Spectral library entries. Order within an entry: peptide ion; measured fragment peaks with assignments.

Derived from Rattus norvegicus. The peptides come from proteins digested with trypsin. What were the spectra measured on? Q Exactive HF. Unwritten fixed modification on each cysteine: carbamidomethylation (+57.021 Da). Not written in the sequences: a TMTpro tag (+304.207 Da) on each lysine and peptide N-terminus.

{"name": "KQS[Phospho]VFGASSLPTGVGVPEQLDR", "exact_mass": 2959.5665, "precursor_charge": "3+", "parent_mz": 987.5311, "mz": [1267.663,2706.474,757.383,1482.855,1464.845,1595.937,2862.594,913.472,1580.835,1577.929,1033.663,175.119,1069.562,1308.790,1395.822,934.595,1562.820,1567.944,1237.752,1675.904,1544.809,1137.582,1170.610,1180.732,2688.453,138.055,1554.812,1101.621,1467.781,1005.669,1682.866,1380.748,973.562,1360.738,737.516,451.319,1454.859,1249.647,230.170,2723.480,531.288,1406.766,204.086,1446.832,1475.789,1012.543,860.480,1278.710,1280.794,2879.598,1829.935,1152.738,949.199,964.529,1439.816,305.214,1500.869,2960.572,856.451,740.354,1625.851,1205.623,110.071,430.743], "intensity": [100.0,48.3,35.9,33.1,26.2,25.2,24.4,22.3,18.8,18.4,15.6,15.0,14.8,14.1,13.6,11.5,10.9,10.5,10.3,10.0,10.0,9.8,9.8,9.4,9.1,8.5,8.5,7.9,7.8,7.0,6.8,6.8,6.7,6.6,6.5,6.5,6.5,6.4,6.4,6.4,6.0,5.8,5.8,5.5,5.4,5.2,5.2,5.0,4.9,4.7,4.4,4.3,4.1,4.0,3.9,3.9,3.8,3.8,3.5,3.4,3.3,3.3,3.3,3.1], "assignment": ["y12","","y6","b9-H3PO4","","b10-H3PO4","","y8","b9","","b4-H3PO4","y1","y10","b7-H3PO4","b8-H3PO4","b3-H3PO4","b9-H2O","","b6-H3PO4","b10-H2O","","","y11","b5-H3PO4","","","y15","","y14","","y17","y13","","","b1","","","y12-H2O","","","y4","b7","","","b8-H2O","y9","","b5","","","y18","","","","","whole tag","","precursor","y7","y6-NH3","y16","","",""]}
Confidence: 0.99

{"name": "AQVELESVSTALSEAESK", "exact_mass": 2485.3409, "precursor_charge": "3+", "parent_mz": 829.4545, "mz": [732.420,1043.569,974.547,845.504,451.319,1142.637,538.351,954.505,1061.580,738.431,667.394,603.378,312.155,746.472,120.081,716.421,136.076,649.421,867.473,110.071,201.123,305.214,1284.652,213.087,173.128,230.170,688.432,388.288,1067.593,274.187,376.252,175.119,1229.668,138.055,603.341,1247.680,504.310,348.256,167.081,857.482,243.134,171.076,716.465,226.118,323.224,199.071,1401.755,418.299,314.207,217.082,242.113,687.378,1819.783,187.108,1160.649,936.495,159.092,597.320,185.092,227.102,552.367,216.098,411.224,141.102], "intensity": [100.0,89.0,68.1,68.0,64.5,52.1,45.6,40.9,40.3,38.3,30.7,29.5,26.7,25.9,24.7,24.1,23.9,23.0,20.2,19.7,18.4,18.1,16.7,16.3,15.6,15.6,14.4,13.7,12.9,12.7,12.0,11.4,11.1,10.9,10.8,10.7,10.6,10.5,9.6,9.1,8.9,8.9,8.3,8.2,8.1,8.0,8.0,7.9,7.9,7.6,7.5,7.5,7.4,7.2,7.2,6.5,6.4,6.3,6.2,6.1,6.0,5.9,5.6,5.5], "assignment": ["b4","b7-H2O","b6","b5","y1","b8-H2O","y2","y6","b7","y4","y3","b3","","","","","","","y5","","internal LS","whole tag","","","internal LS-CO","","","","y7","","b1","","b9-H2O","","","b9","b2","a1","","","internal EL","","","","","internal ES-H2O","b11-H2O","","","internal ES","","","","internal SV","b8","y6-H2O","","","","","","","",""]}
Confidence: 0.99

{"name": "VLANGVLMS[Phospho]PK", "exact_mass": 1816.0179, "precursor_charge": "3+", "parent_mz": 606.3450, "mz": [759.467,548.372,748.433,858.535,588.403,617.393,451.319,645.388,517.366,404.282,702.446,830.540,167.081,971.620,861.517,388.287,305.214,546.357,841.509,741.456,314.153,813.515,376.287,230.170,157.097,186.087,201.069,715.371,758.464,226.118,406.769,297.156,217.137,172.072,461.304,169.133,547.369,250.679,299.046,270.131,857.533,139.086,195.076,599.383,185.092,120.081,407.260,216.098,187.107,1171.681,245.132,627.376,731.472,450.315,299.171,700.430,379.737,144.076,159.113,412.130,270.145,635.404,243.108,674.451], "intensity": [100.0,64.4,42.2,37.7,27.1,25.6,24.7,22.8,21.3,18.5,18.5,12.6,9.6,7.8,7.2,7.0,6.4,5.5,5.2,4.6,4.3,4.0,3.9,3.9,3.8,3.3,3.2,3.2,3.1,3.0,2.8,2.7,2.6,2.5,2.4,2.4,2.4,2.3,2.2,2.1,2.0,2.0,2.0,1.9,1.9,1.7,1.7,1.7,1.7,1.6,1.6,1.6,1.5,1.5,1.4,1.4,1.4,1.4,1.3,1.2,1.1,1.1,1.1,1.1], "assignment": ["b5","y2","y4-H3PO4","b6","b3","y3-H3PO4","y1","","b2","b1","b4","a6","","b7","y5-H3PO4","","whole tag","","b6-NH3","b5-H2O","","","a1","","internal GV","internal AN","","y3","","","","","internal LM-CO","internal NG","","","","","internal MS[Phospho]","","","","","","","","","","","b9-H3PO4","internal LM","","a5","","internal LAN","","","internal NG-CO","","internal LMS[Phospho]","","","internal ANG","a4"]}
Confidence: 0.99

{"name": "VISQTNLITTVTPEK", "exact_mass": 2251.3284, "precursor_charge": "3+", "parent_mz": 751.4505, "mz": [677.414,1060.630,947.548,451.319,778.461,929.532,110.071,348.257,732.456,517.366,408.250,136.076,120.081,1500.938,404.281,305.214,230.170,835.430,138.055,388.287,580.361,216.098,815.492,175.118,833.507,417.256,185.092,604.397,323.224,204.086,141.102,357.727,116.071,198.087,167.081,169.133,152.057,201.123,810.430,136.062,155.081,197.128,169.097,442.761,1079.629,548.371,1173.719,159.092,112.050,415.218,299.135,434.258,978.576,538.352,418.299,168.065,199.071,451.278,215.139,199.107,173.128,1340.805,183.112,284.160], "intensity": [100.0,84.0,55.6,45.3,40.4,23.9,23.9,20.8,20.8,20.7,19.9,19.4,15.0,14.5,14.3,13.7,13.6,13.1,13.0,12.9,11.6,11.5,11.3,10.9,10.7,10.4,10.2,10.1,10.0,9.6,8.9,8.9,8.9,8.5,8.4,8.1,7.6,7.5,7.2,6.8,6.7,6.6,6.6,6.4,6.4,6.4,6.4,6.0,5.9,5.8,5.8,5.6,5.6,5.6,5.5,5.3,5.1,5.1,5.0,5.0,4.9,4.8,4.8,4.7], "assignment": ["y3","b7","b6","y1","y4","b6-H2O","","","b4","b2","","","","","b1","whole tag","","","","","y2","internal SQ","b5-H2O","","b5","","","b3","","","","","","internal SQ-H2O","","","","internal IS","","","","internal IT-H2O","","","y7","","b8","","","","","","y6","","","","","","internal IT","internal TP","internal IS-CO","","internal IS-H2O",""]}
Confidence: 0.99